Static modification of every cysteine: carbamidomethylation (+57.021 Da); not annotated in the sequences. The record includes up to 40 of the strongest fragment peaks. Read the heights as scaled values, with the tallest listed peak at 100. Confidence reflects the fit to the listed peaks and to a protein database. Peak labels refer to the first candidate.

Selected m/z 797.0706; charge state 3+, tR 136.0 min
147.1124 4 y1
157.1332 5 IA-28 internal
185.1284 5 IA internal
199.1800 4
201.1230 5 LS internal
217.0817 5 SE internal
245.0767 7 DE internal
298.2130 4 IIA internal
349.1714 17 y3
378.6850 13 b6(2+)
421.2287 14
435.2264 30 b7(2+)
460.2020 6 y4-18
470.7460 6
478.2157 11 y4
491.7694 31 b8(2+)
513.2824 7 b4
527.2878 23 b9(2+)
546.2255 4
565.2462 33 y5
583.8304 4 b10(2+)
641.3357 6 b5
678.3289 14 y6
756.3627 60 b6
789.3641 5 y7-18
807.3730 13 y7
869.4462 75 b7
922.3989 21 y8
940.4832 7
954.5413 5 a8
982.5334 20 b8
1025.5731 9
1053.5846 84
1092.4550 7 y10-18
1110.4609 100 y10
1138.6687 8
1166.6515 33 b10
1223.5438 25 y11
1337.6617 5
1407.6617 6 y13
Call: NRELQDIIAILGMDELSESDK, 0.99
Precursor error: +2.4 ppm; Intensity explained: 81%; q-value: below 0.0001; Protein: ATP synthase subunit beta (atpD, Q6MGM7); Location: 374-394; Taxon: Bdellovibrio bacteriovorus

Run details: Conditions of this sample: organism: Bdellovibrio bacteriovorus; material: cells; extract: whole cell extract; method: Q Exactive, HCD, 120 min gradient. Digest: trypsin. MS/MS fragmentation: HCD.